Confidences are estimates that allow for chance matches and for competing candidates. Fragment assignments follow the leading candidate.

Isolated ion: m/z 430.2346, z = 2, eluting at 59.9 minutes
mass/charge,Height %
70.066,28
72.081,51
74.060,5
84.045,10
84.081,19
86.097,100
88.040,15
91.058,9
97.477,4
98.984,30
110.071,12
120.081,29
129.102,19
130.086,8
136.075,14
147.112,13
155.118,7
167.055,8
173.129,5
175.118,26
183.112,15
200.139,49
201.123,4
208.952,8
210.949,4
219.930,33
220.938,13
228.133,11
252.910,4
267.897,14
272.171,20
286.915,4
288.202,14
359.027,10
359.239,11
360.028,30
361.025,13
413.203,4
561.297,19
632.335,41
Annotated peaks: 175.118 [y1 +R] | 288.202 [y2 +L] | 359.239 [y3 +A] | 561.297 [y5 +SD] | 632.335 [y6 +A] | 228.133 [b2 +NL] | 200.139 [a2] | 86.097 [imm. L/I] | 88.040 [imm. D]
Candidate: NLASDALR
Match probability: 0.99
Formula: C35H62N12O13; Calculated monoisotopic mass: 858.4559 Da; Explained intensity: 39%; Bonds covered: 5 of 7; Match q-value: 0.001; Protein: Calcium-transporting ATPase 2 (PMC1, P38929); Position in protein: 680-687; Taxon: Saccharomyces cerevisiae; Precursor neutral mass: 858.455 Da; Order taken from the database: N1-L2, S4-D5

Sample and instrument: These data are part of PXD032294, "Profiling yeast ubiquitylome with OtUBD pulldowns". organism=Saccharomyces cerevisiae. Conditions of this sample: material: whole cell lysate, affinity pulldown eluate; medium: YPD; time: mid-exponential phase. Protease used: trypsin. The experiment used Q Exactive as its mass spectrometer.